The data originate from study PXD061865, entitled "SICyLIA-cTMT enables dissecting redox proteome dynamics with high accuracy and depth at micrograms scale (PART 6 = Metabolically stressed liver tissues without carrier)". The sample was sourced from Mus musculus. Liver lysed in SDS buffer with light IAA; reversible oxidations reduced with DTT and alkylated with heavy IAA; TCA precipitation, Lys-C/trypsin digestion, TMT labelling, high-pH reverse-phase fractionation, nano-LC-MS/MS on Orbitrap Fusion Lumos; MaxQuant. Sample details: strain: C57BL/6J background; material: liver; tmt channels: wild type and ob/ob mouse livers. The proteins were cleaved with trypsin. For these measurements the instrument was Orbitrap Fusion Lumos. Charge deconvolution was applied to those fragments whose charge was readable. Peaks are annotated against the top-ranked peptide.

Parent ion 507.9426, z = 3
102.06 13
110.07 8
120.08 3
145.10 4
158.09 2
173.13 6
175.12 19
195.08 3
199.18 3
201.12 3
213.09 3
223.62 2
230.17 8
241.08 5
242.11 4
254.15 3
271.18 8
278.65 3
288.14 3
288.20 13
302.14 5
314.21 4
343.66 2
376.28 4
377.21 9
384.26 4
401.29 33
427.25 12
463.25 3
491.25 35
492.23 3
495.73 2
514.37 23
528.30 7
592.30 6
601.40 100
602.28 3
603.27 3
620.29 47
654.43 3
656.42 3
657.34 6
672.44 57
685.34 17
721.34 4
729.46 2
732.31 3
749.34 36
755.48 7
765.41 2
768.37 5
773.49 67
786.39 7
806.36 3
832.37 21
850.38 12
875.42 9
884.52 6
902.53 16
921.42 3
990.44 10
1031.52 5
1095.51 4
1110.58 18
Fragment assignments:
immonium E	102.06
y1-NH3	158.09
int(SL-CO)	173.13
y1	175.12
int(SL)	201.12
cleaved tag	230.17
y2-NH3	271.18
y2	288.20
int(ETA)	302.14
int(SLL)	314.21
b1	377.21
y3-NH3	384.26
y3	401.29
b2-CH4SO	427.25
a2	463.25
b2	491.25
y4	514.37
a3	592.30
y5	601.40
b3-H2O	602.28
b3-NH3	603.27
b3	620.29
y6-H2O	654.43
y6	672.44
b4-CH4SO	685.34
a4	721.34
b4-NH3	732.31
b4	749.34
y7-H2O	755.48
y7	773.49
b5-CH4SO	786.39
b5-H2O	832.37
b5	850.38
y8-H2O	884.52
y8	902.53
b6	921.42
b7-H2O	990.44
Rank 1: [TMT6plex]-M[Oxidation]NEETASLLLR, probability 0.99
Monoisotopic mass: 1520.8071 Da
Mass error: -0.8 ppm
Matched intensity: 84%
Bonds covered: 10 of 10
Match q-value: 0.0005
Order taken from the database: none